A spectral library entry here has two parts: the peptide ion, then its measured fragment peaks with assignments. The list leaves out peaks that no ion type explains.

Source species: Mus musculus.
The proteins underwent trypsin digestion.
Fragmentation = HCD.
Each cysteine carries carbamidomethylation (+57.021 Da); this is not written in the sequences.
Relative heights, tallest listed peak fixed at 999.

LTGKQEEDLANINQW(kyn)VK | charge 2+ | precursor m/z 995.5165
```
129.102 / 988 "y1-H2O+"
130.086 / 122 "y1-NH3+"
147.113 / 303 "y1+"
186.124 / 999 "int GK"
187.144 / 152 "a2+"
215.139 / 156 "b2+"
243.109 / 203 "int NQ"
246.181 / 238 "y2+"
287.172 / 246 "int TGK"
400.256 / 180 "b4+"
419.230 / 210 "y3-NH3+"
433.183 / 173 "int NQW(kyn)"
436.256 / 215 "y3+"
510.304 / 198 "b5-H2O+"
528.315 / 412 "b5+"
564.315 / 174 "y4+"
657.358 / 222 "b6+"
678.357 / 570 "y5+"
786.402 / 162 "b7+"
791.442 / 227 "y6+"
859.940 / 103 "y14++"
888.453 / 209 "y15++"
901.427 / 240 "b8+"
905.485 / 425 "y7+"
976.522 / 511 "y8+"
986.516 / 114 "precursor-H2O++"
987.010 / 249 "precursor-NH3++"
1014.511 / 171 "b9+"
1085.549 / 170 "b10+"
1089.605 / 331 "y9+"
1199.590 / 195 "b11+"
1204.632 / 292 "y10+"
1312.675 / 134 "b12+"
1333.675 / 290 "y11+"
1462.718 / 381 "y12+"
1573.757 / 236 "y13-NH3+"
1590.778 / 280 "y13+"
```
Estimated confidence: 90%

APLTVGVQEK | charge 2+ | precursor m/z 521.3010
```
101.071 / 56 "imm Q"
129.102 / 117 "y1-H2O+"
130.086 / 54 "y1-NH3+"
141.102 / 733 "a2+"
147.113 / 95 "y1+"
169.097 / 693 "b2+"
183.149 / 501 "int PL-CO"
187.144 / 32 "int LT-CO"
211.144 / 256 "int PL"
215.139 / 46 "int LT"
258.108 / 64 "int QE"
258.144 / 110 "y2-H2O+"
264.170 / 49 "b3-H2O+"
276.155 / 93 "y2+"
282.181 / 90 "b3+"
285.155 / 66 "int GVQ"
294.181 / 108 "int PLT-H2O"
312.191 / 129 "int PLT"
357.213 / 37 "int TVGV"
365.218 / 103 "b4-H2O+"
383.228 / 77 "b4+"
386.203 / 132 "y3-H2O+"
387.187 / 149 "y3-NH3+"
404.213 / 172 "y3+"
414.198 / 43 "int GVQE"
428.250 / 33 "y8-H2O++"
476.776 / 214 "y9-H2O++"
485.271 / 35 "y4-H2O+"
485.781 / 248 "y9++"
503.282 / 84 "y4+"
560.303 / 578 "y5+"
659.371 / 447 "y6+"
742.410 / 43 "y7-H2O+"
760.418 / 999 "y7+"
855.493 / 66 "y8-H2O+"
873.502 / 521 "y8+"
970.556 / 49 "y9+"
```
Estimated confidence: 99%